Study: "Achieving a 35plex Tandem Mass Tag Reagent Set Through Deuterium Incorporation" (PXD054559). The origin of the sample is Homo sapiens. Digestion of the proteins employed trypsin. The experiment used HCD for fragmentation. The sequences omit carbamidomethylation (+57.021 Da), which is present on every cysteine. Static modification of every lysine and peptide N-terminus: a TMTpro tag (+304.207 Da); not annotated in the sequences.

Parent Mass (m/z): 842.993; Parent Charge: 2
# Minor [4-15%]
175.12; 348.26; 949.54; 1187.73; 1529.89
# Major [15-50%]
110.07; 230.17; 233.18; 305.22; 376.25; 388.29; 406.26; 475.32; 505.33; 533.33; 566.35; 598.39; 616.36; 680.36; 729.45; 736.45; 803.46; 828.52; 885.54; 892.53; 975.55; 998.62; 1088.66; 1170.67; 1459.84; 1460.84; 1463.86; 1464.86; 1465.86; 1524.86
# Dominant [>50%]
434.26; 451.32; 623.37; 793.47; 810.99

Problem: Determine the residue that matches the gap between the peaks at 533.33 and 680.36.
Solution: Measured gap 147.03 versus residue mass 147.04: a match to methionine (M) with oxidation.

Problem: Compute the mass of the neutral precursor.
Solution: 1683.971 Da, i.e. (m/z − 1.00728) × 2.

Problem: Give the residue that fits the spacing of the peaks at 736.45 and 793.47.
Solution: The match is glycine (G): gap 57.02, residue mass 57.02.

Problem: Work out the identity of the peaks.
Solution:
451.32: y1
566.35: y2
623.37: y3
736.45: y4
793.47: y5
434.26: b1
533.33: b2
680.36: b3
949.54: b6
1187.73: y9-CH4SO
616.36: b3-CH4SO
729.45: b4-CH4SO
828.52: b5-CH4SO
885.54: b6-CH4SO
998.62: b7-CH4SO
1170.67: b9-CH4SO
406.26: a1
505.33: a2
810.99: prec-CH4SO++
305.22: cleaved tag

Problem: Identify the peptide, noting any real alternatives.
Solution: {"EVM(+15.99)LVGIGDK": 0.99}

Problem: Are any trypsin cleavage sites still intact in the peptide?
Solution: Zero.

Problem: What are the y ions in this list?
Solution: y1, y2, y3, y4 and y5.

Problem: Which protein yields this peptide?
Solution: ATP synthase F(1) complex subunit gamma, mitochondrial (ATP5F1C, P36542), residues 127 to 136.

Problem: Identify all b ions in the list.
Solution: b1, b2, b3 and b6.